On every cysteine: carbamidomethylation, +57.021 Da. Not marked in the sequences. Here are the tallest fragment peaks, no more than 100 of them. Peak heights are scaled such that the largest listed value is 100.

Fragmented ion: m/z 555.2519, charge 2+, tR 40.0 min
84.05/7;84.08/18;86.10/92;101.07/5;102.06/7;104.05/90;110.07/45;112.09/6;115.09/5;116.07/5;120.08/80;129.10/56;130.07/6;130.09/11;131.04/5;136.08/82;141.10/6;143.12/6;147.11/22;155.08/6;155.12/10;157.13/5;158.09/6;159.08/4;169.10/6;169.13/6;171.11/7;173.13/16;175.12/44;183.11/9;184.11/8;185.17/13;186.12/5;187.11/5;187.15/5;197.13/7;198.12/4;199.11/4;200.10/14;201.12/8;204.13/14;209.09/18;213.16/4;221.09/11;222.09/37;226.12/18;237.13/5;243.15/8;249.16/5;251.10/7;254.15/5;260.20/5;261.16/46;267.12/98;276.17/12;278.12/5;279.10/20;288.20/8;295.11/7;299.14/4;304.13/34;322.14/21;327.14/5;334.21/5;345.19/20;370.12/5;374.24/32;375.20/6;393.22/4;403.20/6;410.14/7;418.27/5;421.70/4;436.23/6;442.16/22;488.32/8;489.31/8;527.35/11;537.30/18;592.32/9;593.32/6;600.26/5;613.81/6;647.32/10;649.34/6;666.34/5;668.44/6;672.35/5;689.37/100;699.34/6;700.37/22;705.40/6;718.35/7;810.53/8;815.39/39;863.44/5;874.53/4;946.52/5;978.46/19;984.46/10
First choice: MYDYYLGGK
Conf.: 99%
Other possibilities: none
Molecular formula: C52H72N10O15S
Precursor error: -0.6 ppm
Intensity explained: 45%
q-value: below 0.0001
Residues the ladder does not order: none
Peak assignments:
- 84.08: imm. K-17
- 86.10: imm. L/I
- 104.05: imm. M
- 129.10: y1-18
- 130.09: y1-17
- 136.08: imm. Y
- 147.11: y1
- 186.12: y2-18
- 187.11: y2-17
- 204.13: y2
- 243.15: y3-18
- 261.16: y3
- 267.12: a2
- 295.11: b2
- 374.24: y4
- 410.14: b3
- 442.16: int(YDY)
- 537.30: y5
- 700.37: y6
- 815.39: y7
- 978.46: y8

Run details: Sample from Frankia alni ACN14a. Sample details: strain: ACN14a. Proteins were cut into peptides with trypsin. Data acquired on Q Exactive.